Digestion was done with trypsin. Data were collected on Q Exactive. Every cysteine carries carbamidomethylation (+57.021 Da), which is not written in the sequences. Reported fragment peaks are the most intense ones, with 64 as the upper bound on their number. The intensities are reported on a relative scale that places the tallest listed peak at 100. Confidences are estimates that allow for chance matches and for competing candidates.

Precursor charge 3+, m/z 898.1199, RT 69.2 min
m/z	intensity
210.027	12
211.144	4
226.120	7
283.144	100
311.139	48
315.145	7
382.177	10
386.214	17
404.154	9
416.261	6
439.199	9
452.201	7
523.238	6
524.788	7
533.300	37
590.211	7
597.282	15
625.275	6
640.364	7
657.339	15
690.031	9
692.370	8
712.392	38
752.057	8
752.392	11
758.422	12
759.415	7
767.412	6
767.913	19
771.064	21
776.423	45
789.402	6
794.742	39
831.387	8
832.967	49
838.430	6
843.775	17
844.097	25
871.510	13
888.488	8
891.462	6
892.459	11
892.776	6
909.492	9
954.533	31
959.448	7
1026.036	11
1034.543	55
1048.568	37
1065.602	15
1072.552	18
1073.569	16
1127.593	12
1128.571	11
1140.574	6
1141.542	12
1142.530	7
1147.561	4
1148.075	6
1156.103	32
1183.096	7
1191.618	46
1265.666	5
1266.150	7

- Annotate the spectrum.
  - 211.14: int(IP)
- 283.14: a2
- 311.14: b2
- 315.15: int(AGW)
- 382.18: b3
- 386.21: y3
- 439.20: b4
- 524.79: y9-NH3^2
- 533.30: y9^2
- 597.28: a5
- 625.28: b5
- 640.36: y11^2
- 712.39: y13^2
- 767.41: y14-H2O^2
- 767.91: y14-NH3^2
- 771.06: y20^3
- 776.42: y14^2
- 794.74: y21^3
- 832.97: y15^2
- 838.43: y7-NH3
- 888.49: y16-NH3^2
- 892.46: prec-NH3^3
- 954.53: y17^2
- 1026.04: y18-NH3^2
- 1034.54: y18^2
- 1048.57: y9-NH3
- 1065.60: y9
- 1127.59: y19^2
- 1147.56: y20-NH3^2
- 1156.10: y20^2
- 1183.10: y21-NH3^2
- 1191.62: y21^2

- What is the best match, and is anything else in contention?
  * YFAGWCDKIQGSTIPINQARPNR: 99%